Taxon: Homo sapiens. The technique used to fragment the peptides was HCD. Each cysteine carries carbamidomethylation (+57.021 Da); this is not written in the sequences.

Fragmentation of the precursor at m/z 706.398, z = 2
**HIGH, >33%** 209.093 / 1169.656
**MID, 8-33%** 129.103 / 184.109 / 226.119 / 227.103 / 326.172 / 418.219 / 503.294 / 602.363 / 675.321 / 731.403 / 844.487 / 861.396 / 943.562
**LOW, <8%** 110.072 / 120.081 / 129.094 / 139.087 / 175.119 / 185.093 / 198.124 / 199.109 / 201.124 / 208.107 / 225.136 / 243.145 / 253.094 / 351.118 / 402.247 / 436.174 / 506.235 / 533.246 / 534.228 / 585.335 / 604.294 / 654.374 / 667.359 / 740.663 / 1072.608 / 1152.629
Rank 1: NKPEVLEVTLNR, 99%
Modified residues: none
Chemical formula: C61H106N18O20
Theoretical neutral mass: 1410.7831 Da
Bond coverage: 9 of 11
Organism: Homo sapiens
Observed mass: 1410.781 Da
Fragment annotation:
1169.656 → y10
209.093 → internal-PE-H2O
226.119 → b2-NH3
844.487 → y7
731.403 → y6
227.103 → internal-PE
943.562 → y8
326.172 → internal-PEV
602.363 → y5
503.294 → y4
243.145 → b2
1072.608 → y9
201.124 → internal-VT
199.109 → internal-PE-CO
1152.629 → y10-NH3
175.119 → y1
585.335 → y10 2+
225.136 → b2-H2O
402.247 → y3